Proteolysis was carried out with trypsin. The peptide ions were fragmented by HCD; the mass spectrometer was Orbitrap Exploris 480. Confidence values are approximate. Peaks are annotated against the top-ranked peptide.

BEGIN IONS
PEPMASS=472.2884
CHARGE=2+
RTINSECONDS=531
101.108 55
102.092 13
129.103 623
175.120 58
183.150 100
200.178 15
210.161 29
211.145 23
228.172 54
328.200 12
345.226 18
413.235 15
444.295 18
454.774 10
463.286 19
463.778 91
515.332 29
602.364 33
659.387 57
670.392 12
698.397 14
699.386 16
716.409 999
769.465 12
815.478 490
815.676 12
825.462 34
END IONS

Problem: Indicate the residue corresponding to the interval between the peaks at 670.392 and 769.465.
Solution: Between the peaks lies a gap of 99.073, matching valine (V), for which the residue mass is 99.068.

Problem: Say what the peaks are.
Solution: 175.120 y1 | 345.226 y3 | 444.295 y4 | 515.332 y5 | 602.364 y6 | 659.387 y7 | 716.409 y8 | 815.478 y9 | 228.172 b2 | 670.392 b8 | 769.465 b9 | 328.200 y3-NH3 | 698.397 y8-H2O | 699.386 y8-NH3 | 210.161 b2-H2O | 211.145 b2-NH3 | 101.108 a1 | 200.178 a2 | 463.286 precursor-H2O(2+) | 463.778 precursor-NH3(2+)

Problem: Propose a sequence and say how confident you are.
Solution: KVGGSAVAVR
Certainty: 99%

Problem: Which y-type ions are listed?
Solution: y1, y3, y4, y5, y6, y7, y8 and y9.

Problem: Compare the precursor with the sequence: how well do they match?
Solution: +1.3 ppm, based on a calculated m/z of 472.2878.

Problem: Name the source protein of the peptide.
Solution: Flavodoxin family protein (C3Y92_15260, A0A4V0YR44, Solidesulfovibrio carbinolicus), residues 117 to 126.

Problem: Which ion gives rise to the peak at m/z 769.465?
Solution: What appears at m/z 769.465 is b9, namely the first 9 residues (KVGGSAVAV), charge 1+.